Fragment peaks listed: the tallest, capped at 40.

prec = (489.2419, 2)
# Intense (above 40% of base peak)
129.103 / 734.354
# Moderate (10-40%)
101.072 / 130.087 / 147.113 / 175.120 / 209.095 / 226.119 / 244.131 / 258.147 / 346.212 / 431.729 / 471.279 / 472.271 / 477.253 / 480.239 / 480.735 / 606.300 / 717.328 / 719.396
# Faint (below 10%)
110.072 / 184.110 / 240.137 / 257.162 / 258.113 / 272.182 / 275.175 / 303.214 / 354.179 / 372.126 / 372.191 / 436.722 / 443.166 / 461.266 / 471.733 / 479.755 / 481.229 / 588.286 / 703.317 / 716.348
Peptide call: DKQEMAQK
Assignment confidence: 99%
Modifications: none | Theoretical neutral mass: 976.4648 Da | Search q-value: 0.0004 | Precursor neutral mass: 976.469 Da | Peptide ends: one end was not made by the enzyme
Peak annotations:
129.103  y1-H2O
734.354  y6
606.300  y5
147.113  y1
717.328  y6-NH3
226.119  b2-H2O
431.729  y7++
480.735  precursor-NH3++
130.087  y1-NH3
480.239  precursor-H2O++
244.131  b2
477.253  y4
346.212  y3
258.147  y2-NH3
101.072  immonium Q
716.348  y6-H2O
588.286  y5-H2O
372.191  b3
275.175  y2
703.317  b6
354.179  b3-H2O
258.113  QE internal
257.162  y2-H2O

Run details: The biological source of the sample is Desulfofundulus sp. TPOSR. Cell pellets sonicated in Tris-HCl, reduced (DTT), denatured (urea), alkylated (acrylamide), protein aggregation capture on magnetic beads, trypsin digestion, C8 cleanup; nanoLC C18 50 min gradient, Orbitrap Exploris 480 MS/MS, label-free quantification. Digestion was done with trypsin. Mass spectrometer Orbitrap Exploris 480, fragmentation HCD.